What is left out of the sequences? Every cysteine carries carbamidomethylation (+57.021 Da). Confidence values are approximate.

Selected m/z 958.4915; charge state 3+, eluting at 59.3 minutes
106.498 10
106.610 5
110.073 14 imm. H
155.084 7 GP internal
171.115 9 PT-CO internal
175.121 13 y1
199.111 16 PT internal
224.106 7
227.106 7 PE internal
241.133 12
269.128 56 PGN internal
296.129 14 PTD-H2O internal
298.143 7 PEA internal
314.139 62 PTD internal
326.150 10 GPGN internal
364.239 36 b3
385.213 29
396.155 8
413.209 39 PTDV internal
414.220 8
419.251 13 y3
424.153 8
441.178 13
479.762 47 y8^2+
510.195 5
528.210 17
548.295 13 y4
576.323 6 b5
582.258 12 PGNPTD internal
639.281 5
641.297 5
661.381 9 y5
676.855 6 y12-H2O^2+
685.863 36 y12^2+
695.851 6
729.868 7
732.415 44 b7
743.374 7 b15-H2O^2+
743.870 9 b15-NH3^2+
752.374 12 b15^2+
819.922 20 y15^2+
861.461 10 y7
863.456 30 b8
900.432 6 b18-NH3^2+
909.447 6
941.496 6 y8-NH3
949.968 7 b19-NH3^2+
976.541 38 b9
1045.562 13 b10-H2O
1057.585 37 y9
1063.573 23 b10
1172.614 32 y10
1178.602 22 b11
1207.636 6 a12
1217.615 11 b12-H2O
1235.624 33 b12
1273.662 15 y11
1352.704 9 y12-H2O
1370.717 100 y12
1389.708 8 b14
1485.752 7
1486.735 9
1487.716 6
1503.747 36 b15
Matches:
  LLHPDGVMLSN(deam)GPGNPTDVPEALEMIR: 0.99
Modified residues: deamidation on N11 | Explained intensity: 85% | Bonds covered: 19 of 26 | Source protein: Carbamoyl phosphate synthase small chain (pyrAA, A0A1D2JX70) | Position in protein: 209-235 | Taxon: Brochothrix thermosphacta | Neutral mass: 2872.453 Da

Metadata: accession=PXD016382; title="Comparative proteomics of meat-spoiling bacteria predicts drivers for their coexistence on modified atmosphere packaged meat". Peptides were generated by digestion with trypsin. Which instrument and fragmentation? Q Exactive HF-X and HCD.